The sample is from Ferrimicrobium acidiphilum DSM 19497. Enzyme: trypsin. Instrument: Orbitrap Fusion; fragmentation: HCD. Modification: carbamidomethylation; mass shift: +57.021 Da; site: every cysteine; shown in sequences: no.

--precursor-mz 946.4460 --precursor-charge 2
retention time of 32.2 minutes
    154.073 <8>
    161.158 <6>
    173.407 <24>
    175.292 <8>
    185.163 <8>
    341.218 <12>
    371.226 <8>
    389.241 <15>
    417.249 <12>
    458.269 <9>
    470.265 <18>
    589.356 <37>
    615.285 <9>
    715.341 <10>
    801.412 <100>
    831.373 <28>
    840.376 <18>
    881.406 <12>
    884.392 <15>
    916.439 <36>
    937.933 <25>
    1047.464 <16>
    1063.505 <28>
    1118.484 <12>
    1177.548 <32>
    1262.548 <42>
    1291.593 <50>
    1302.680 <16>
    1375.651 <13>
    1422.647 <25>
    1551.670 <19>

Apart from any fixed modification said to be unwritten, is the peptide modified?
No, none to report.

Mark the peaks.
417.249  y3 +ELR
801.412  y7
916.439  y8 +D
1063.505  y9 +F
1177.548  y10 +N
1291.593  y11 +N
1422.647  y12 +M
1551.670  y13 +E
840.376  y14^2 +Q
341.218  b3 +IVQ
470.265  b4 +E
715.341  b6 +MN
831.373  y14-H2O^2
881.406  y15-NH3^2
185.163  a2
937.933  parent-NH3^2

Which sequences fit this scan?
IVQEMNNFDPASEELR
How sure: 99%

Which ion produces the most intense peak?
The peak at m/z 801.412 belongs to y7, i.e. the last 7 residues (PASEELR), charge 1+.

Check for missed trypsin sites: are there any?
No.